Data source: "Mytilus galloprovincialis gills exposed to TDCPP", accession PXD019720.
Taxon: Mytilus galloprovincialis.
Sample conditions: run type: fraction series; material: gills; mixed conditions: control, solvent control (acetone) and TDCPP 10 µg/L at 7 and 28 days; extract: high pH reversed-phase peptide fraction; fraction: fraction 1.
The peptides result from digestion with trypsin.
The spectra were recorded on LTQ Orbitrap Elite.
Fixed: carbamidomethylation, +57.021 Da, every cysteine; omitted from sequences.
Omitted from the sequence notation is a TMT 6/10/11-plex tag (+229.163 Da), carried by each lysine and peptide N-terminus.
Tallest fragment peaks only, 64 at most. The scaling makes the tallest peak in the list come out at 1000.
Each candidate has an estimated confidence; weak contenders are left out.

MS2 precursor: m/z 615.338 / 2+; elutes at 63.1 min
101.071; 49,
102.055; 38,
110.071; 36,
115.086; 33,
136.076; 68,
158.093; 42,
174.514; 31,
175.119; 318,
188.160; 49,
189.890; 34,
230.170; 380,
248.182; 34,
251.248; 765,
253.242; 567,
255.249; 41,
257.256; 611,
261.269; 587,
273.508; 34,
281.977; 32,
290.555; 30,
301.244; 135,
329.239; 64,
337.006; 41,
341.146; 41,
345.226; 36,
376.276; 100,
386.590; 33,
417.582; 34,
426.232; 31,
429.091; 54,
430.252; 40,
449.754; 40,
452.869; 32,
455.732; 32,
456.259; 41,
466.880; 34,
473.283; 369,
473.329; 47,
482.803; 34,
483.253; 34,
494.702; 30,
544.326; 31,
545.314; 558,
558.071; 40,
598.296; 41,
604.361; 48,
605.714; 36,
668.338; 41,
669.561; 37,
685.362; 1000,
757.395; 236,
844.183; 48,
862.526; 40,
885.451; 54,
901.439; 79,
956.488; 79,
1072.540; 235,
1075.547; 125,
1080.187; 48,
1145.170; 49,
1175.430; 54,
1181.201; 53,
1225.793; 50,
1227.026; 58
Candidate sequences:
1) VTDPDQAVR (confidence 99%)
Modified residues: only the fixed ones; Molecular formula: C49[13C]4H89N14[15N]O18; Monoisotopic mass: 1228.6615 Da; Bonds covered: 6 of 8; From protein: Acyl-CoA dehydrogenase family member 10 (MGAL_10B017474, A0A8B6GBP5); Location: 227-235; Species: Mytilus galloprovincialis; Observed mass: 1228.661 Da
Interpreted peaks: Q immonium 101.07; y1-NH3 158.09; y1 175.12; whole tag 230.17; a1 301.24; b1 329.24; int PDQ 341.15; y3 345.23; y4-NH3 456.26; y4 473.28; b3 545.31; y6-NH3 668.34; y6 685.36; b5 757.40; b6 885.45; y8 901.44; b7 956.49